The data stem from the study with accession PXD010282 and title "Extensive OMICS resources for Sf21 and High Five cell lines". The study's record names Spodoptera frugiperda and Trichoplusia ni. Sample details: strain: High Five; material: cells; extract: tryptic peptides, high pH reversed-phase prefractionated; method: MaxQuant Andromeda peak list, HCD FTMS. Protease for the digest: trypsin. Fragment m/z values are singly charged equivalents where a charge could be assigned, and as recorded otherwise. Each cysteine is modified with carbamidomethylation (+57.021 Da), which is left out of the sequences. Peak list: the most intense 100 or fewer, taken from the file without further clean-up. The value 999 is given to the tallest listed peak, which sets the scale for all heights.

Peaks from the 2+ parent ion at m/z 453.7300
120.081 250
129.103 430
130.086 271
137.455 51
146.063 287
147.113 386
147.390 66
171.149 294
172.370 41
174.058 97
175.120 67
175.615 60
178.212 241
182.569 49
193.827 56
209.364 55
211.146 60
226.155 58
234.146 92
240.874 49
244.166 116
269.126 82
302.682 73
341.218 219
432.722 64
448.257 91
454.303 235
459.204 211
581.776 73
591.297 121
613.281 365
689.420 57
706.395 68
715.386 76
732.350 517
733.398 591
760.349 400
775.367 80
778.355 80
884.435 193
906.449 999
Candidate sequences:
* [Acetyl]-MERPGFK, probability 0.98
Mods: acetylation on the N-terminus
Chemical formula: C40H63N11O11S
Monoisotopic mass: 905.4429 Da
Error: +2.8 ppm
Bonds covered: 5 of 6
Species: Trichoplusia ni
Neutral mass: 905.445 Da
Assignments: {"120.081": "imm(F)", "129.103": "y1-H2O", "130.086": "y1-NH3", "146.063": "a1", "147.113": "y1", "174.058": "b1", "302.682": "y5++", "448.257": "y4", "459.204": "b3", "613.281": "b5", "715.386": "y6-H2O", "732.350": "a6", "733.398": "y6", "760.349": "b6", "906.449": "precursor"}